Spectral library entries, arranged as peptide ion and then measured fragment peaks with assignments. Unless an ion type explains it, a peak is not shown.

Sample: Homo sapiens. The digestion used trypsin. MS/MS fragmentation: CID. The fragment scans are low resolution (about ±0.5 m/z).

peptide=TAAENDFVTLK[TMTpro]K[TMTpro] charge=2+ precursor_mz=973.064
[1773.00]=0.055 [y10] | [1572.94]=0.043 [y8] | [1495.78]=0.164 [b11 M+1] | [1494.80]=0.463 [b11] | [1458.86]=0.060 [y7] | [1344.87]=0.058 [y6 M+1] | [1343.89]=0.187 [y6] | [1197.78]=0.058 [y5 M+1] | [1196.82]=0.332 [y5] | [1098.76]=0.222 [y4 M+1]
[1097.77]=1.000 [y4] | [1044.50]=0.046 [b10-H2O] | [996.71]=0.327 [y3] | [964.01]=0.184 [precursor-H2O²⁺] | [931.39]=0.043 [b9-H2O] | [922.59]=0.057 [y11²⁺] | [887.00]=0.309 [y10²⁺] | [884.55]=0.115 [y2 M+1] | [883.66]=0.781 [y2] | [851.50]=0.185 [y9²⁺]
[848.39]=0.043 [b8] | [830.37]=0.062 [b8-H2O] | [786.95]=0.204 [y8²⁺] | [729.90]=0.106 [y7²⁺] | [672.44]=0.599 [y6²⁺] | [452.23]=0.046 [y1 M+1] | [451.34]=0.349 [y1]
ID confidence: 99%

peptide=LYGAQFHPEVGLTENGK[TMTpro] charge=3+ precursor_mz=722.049
[1313.66]=0.153 [b12 M+1] | [1312.72]=0.241 [b12] | [1142.56]=0.150 [b10] | [944.44]=0.268 [y15²⁺] | [852.47]=0.156 [y5] | [829.37]=0.391 [b15²⁺] | [817.40]=0.261 [b7] | [771.84]=0.255 [b14²⁺] | [752.32]=0.143 [y4 M+1] | [751.40]=0.289 [y4]
[707.29]=0.328 [b13²⁺] | [698.32]=0.163 [b13-H2O²⁺] | [674.26]=0.292 [y10²⁺] | [656.80]=0.144 [b12²⁺] | [623.28]=0.166 [y3 M+1] | [622.42]=0.792 [y3] | [508.31]=0.835 [y2] | [452.34]=0.178 [y1 M+1] | [451.32]=1.000 [y1]
ID confidence: 99%

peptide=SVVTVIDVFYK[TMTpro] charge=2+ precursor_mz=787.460
[1124.52]=0.126 [b10 M+1] | [1123.57]=0.245 [b10] | [1105.54]=0.189 [b10-H2O] | [1088.60]=0.271 [y6] | [976.49]=0.096 [y5 M+1] | [975.48]=0.308 [y5] | [961.45]=0.097 [b9 M+1] | [960.55]=0.312 [b9] | [942.53]=0.313 [b9-H2O] | [861.46]=0.091 [y4 M+1]
[860.54]=0.217 [y4] | [813.41]=0.241 [b8] | [795.51]=0.161 [b8-H2O] | [778.38]=0.344 [precursor-H2O²⁺] | [762.49]=0.318 [y3 M+1] | [761.42]=1.000 [y3] | [714.30]=0.134 [b7] | [696.43]=0.099 [b7-H2O] | [685.35]=0.078 [y9-H2O²⁺] | [614.38]=0.992 [y2]
[599.37]=0.074 [b6] | [581.32]=0.128 [b6-H2O] | [486.22]=0.096 [b5] | [468.29]=0.152 [b5-H2O] | [452.29]=0.117 [y1 M+1] | [451.33]=0.923 [y1]
ID confidence: 99%